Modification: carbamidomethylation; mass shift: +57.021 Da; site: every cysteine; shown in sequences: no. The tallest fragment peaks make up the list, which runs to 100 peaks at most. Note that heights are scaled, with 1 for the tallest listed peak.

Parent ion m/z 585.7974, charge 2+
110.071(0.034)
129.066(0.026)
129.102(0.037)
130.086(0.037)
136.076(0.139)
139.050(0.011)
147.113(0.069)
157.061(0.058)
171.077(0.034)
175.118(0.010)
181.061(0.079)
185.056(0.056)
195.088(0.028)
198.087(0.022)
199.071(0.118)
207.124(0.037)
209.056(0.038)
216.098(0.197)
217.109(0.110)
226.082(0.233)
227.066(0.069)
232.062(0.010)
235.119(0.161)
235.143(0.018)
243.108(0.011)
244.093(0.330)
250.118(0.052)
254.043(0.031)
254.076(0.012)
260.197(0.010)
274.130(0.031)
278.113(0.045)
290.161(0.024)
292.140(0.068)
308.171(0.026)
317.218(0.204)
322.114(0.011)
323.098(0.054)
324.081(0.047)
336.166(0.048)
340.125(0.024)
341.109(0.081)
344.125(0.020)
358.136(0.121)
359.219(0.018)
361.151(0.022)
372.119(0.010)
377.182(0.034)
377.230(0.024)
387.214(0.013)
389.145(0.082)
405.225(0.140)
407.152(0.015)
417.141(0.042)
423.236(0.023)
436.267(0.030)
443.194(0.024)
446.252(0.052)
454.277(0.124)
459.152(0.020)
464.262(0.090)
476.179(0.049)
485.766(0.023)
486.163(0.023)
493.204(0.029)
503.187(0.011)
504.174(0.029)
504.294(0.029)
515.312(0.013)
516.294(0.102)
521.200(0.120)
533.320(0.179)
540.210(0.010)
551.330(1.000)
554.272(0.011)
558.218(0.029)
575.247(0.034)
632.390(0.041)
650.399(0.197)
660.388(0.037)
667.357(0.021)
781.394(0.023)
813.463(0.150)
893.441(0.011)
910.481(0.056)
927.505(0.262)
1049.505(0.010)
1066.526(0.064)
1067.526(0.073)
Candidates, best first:
1) NENYVPHGLK (prob. 99%)
Modified residues: none | Formula: C52H79N15O16 | Mass error: -2.3 ppm | Share of listed intensity explained: 67% | Cleavages seen: 8 of 9 | Source protein: Exonuclease 3'-5' domain-containing protein 2 (EXD2, Q9NVH0) | Residues: 553-562 | Protein's organism: Homo sapiens | Residues whose order the peaks leave open: N1-E2
Peak labels: y(1) at 147.113 | y(2) at 260.197 | y(3) at 317.218 | y(4) at 454.277 | y(5) at 551.330 | y(6) at 650.399 | y(7) at 813.463 | y(8) at 927.505 | b(2) at 244.093 | b(3) at 358.136 | b(4) at 521.200 | y(1)-H2O at 129.102 | y(1)-NH3 at 130.086 | y(4)-H2O at 436.267 | y(8)-NH3 at 910.481 | b(2)-H2O at 226.082 | b(2)-NH3 at 227.066 | b(3)-H2O at 340.125 | b(3)-NH3 at 341.109 | b(4)-H2O at 503.187 | b(4)-NH3 at 504.174 | a(2) at 216.098 | a(4) at 493.204 | internal HG at 195.088 | internal PH-CO at 207.124 | internal PH at 235.119 | internal NY-CO at 250.118 | internal NY at 278.113 | internal PHG at 292.140 | internal HGL at 308.171 | internal NYV at 377.182 | internal PHGL at 405.225 | immonium H at 110.071 | immonium Y at 136.076

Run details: The sample under study is from Homo sapiens. Fragment ions were generated by HCD.